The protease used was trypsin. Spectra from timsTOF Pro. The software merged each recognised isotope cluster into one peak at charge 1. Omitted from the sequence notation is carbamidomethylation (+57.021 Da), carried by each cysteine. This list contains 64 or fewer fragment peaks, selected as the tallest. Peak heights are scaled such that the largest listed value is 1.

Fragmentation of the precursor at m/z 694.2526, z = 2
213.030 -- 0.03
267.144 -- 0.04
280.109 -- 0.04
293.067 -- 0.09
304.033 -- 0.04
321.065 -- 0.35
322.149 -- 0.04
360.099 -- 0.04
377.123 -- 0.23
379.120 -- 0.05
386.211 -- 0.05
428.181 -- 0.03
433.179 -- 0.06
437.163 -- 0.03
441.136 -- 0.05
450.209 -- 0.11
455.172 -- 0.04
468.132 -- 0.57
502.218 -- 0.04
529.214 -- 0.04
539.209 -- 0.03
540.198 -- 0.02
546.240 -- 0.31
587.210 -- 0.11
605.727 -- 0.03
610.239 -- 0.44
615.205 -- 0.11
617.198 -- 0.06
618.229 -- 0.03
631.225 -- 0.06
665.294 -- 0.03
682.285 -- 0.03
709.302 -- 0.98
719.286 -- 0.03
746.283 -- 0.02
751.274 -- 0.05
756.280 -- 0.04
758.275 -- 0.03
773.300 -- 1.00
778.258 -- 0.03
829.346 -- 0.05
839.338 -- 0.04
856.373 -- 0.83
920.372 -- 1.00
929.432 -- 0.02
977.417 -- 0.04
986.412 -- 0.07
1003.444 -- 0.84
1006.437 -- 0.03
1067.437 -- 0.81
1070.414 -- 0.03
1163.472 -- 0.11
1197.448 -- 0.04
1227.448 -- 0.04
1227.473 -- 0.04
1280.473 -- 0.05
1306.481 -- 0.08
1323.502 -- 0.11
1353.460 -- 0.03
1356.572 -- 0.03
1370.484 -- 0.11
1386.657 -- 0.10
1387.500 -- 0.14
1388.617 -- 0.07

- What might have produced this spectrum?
  CCFFYCQM[+15.9949]R
Conf.: confident, 99%
Not ruled out: none

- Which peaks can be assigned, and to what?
  322.15 = y2, 450.21 = y3, 610.24 = y4, 773.30 = y5, 920.37 = y6, 1067.44 = y7, 1227.47 = y8, 321.07 = b2, 468.13 = b3, 615.21 = b4, 778.26 = b5, 386.21 = y3-CH4SO, 433.18 = y3-NH3, 546.24 = y4-CH4SO, 709.30 = y5-CH4SO, 756.28 = y5-NH3, 856.37 = y6-CH4SO, 1163.47 = y8-CH4SO, 605.73 = y8-NH3++, 293.07 = a2, 1387.50 = p, 455.17 = internal CFF, 618.23 = internal CFFY